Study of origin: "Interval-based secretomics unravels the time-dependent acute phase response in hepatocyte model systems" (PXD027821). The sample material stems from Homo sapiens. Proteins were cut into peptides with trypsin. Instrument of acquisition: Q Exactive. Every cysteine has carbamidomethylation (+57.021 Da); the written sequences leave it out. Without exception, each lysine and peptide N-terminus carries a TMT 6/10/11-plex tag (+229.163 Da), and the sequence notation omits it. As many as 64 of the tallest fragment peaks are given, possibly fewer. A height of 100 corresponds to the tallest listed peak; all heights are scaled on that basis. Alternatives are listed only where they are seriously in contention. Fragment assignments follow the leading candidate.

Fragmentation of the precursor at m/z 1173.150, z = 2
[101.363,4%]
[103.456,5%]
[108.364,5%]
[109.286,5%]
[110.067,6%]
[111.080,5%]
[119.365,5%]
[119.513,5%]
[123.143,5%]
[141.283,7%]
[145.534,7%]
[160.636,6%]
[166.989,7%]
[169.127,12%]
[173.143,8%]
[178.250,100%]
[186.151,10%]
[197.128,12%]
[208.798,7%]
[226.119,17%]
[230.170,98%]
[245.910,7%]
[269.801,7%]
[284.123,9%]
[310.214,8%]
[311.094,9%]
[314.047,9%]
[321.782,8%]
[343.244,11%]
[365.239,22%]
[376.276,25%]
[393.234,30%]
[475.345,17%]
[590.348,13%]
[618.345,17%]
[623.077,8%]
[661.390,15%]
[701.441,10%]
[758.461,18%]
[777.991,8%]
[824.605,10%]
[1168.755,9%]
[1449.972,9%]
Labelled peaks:
230.170	whole tag
284.123	internal GPE
310.214	internal PVI
365.239	a1+
376.276	y1+
393.234	b1+
475.345	y2+
590.348	a3+
618.345	b3+
701.441	y4+
758.461	y5+
Proposed peptide: YPQAPVIMGNTSVGPEVK
How sure: fairly high, 90%
Modifications: only the fixed ones; Chemical formula: C100[13C]8H175N23[15N]2O30S; Calculated mass: 2344.2866 Da; Bond coverage: 6 of 17; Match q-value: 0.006; From protein: Aldehyde oxidase (AOX1, Q06278); Taxon: Homo sapiens; Observed mass: 2344.285 Da; Order not shown by the fragments: P2-Q3, A4-V13, P15-E16